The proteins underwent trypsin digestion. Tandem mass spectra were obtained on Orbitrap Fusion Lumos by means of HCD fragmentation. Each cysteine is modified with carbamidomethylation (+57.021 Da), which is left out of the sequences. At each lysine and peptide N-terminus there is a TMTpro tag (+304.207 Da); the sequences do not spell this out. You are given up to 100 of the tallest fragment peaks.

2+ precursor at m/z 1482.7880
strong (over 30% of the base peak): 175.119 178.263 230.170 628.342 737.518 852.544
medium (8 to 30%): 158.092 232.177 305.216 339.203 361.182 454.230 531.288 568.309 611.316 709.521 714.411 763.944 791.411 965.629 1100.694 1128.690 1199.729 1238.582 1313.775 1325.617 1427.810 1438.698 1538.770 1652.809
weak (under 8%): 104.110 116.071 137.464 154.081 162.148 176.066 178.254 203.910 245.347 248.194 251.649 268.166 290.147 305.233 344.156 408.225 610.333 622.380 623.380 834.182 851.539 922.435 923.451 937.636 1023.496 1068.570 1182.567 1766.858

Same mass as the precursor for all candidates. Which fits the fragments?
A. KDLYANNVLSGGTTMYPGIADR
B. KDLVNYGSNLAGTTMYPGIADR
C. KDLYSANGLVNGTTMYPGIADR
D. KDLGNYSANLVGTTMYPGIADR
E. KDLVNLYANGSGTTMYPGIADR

A (KDLYANNVLSGGTTMYPGIADR).

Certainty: 99%
Fragment matches: 158.092 y_1-NH3 | 175.119 y_1 | 268.166 internal PGI | 290.147 y_2 | 305.216 cleaved tag | 339.203 internal PGIA | 344.156 y_3-NH3 | 361.182 y_3 | 454.230 internal PGIAD | 531.288 y_5 | 610.333 y_6-H2O | 611.316 y_6-NH3 | 628.342 y_6 | 709.521 a_1 | 737.518 b_1 | 791.411 y_7 | 852.544 b_2 | 922.435 y_8 | 937.636 a_3 | 965.629 b_3 | 1023.496 y_9 | 1100.694 a_4 | 1128.690 b_4 | 1199.729 b_5 | 1238.582 y_12 | 1313.775 b_6 | 1325.617 y_13 | 1427.810 b_7 | 1438.698 y_14